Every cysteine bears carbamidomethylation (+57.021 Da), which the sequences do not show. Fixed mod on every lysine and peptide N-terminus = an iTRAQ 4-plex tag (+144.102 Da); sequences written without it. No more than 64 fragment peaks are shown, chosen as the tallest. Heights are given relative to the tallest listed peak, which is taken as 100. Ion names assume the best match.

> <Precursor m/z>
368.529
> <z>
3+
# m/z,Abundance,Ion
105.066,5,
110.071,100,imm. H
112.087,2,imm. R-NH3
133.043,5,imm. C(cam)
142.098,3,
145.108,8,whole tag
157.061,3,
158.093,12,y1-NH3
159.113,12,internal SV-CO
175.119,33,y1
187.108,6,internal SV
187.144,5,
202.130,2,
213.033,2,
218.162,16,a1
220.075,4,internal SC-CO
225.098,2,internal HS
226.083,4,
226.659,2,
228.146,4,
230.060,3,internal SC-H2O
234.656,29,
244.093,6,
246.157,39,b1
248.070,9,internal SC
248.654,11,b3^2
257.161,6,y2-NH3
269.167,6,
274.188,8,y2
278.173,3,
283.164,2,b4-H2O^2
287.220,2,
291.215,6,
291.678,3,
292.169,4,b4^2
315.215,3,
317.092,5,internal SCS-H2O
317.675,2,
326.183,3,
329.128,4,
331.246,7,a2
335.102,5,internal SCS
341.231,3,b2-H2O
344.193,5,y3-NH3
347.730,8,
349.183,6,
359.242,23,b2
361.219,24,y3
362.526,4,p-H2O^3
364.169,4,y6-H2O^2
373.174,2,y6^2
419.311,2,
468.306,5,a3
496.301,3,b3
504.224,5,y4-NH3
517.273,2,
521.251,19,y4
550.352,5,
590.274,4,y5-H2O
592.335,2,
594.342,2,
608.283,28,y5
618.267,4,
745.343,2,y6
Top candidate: TLHSCSVR
Certainty: 99%
Modifications: only the fixed ones; Protein match: Coatomer subunit beta (Copb1, Q9JIF7); Taxon: Mus musculus; Order not fixed by the main ion series: none

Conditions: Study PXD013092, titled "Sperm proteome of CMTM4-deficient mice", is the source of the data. The sample under study is from Mus musculus. Sample details: material: sperm; itraq mix: Cmtm4 knockout and wild type. The protein sample was treated with trypsin for digestion. Instrument = Q Exactive.